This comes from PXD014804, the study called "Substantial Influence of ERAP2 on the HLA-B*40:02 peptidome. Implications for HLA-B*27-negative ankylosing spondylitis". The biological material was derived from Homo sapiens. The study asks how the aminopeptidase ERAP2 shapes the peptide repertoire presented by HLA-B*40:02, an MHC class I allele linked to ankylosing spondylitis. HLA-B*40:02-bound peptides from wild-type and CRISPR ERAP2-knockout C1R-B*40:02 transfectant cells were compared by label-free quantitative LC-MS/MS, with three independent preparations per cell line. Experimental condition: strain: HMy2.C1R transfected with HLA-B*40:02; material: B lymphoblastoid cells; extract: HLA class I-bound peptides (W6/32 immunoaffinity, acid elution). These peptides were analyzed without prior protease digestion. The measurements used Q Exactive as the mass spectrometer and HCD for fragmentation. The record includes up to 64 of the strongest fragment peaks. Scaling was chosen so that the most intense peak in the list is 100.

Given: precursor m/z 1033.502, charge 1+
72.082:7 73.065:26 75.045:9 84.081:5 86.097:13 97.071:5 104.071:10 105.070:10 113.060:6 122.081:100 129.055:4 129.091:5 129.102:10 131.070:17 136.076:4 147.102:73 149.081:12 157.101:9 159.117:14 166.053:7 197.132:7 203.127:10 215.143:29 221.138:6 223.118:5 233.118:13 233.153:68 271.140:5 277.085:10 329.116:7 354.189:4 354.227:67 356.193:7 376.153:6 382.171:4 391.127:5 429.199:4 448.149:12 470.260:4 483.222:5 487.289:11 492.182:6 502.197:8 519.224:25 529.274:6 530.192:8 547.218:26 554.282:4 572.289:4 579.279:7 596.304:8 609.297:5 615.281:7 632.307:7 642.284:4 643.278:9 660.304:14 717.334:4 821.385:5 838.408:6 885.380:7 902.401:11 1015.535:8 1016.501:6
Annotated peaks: 487.289 is y5 | 277.085 is b2 | 391.127 is b3 | 448.149 is b4 | 547.218 is b5 | 660.304 is b6 | 902.401 is b9 | 356.193 is y4-H2O | 470.260 is y5-NH3 | 483.222 is b5-CH4SO | 530.192 is b5-NH3 | 596.304 is b6-CH4SO | 642.284 is b6-H2O | 643.278 is b6-NH3 | 838.408 is b9-CH4SO | 885.380 is b9-NH3 | 519.224 is a5 | 632.307 is a6 | 72.082 is immonium V | 86.097 is immonium L/I
Putative peptide: M(ox)ENGVLGNAL
Est. probability: 99%
Modified residues: oxidation on M1 | Elemental formula: C42H72N12O16S | Bonds covered: 6 of 9 | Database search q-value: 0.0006 | Protein's organism: Homo sapiens | Stretches of unproven order: M1-E2, G7-A9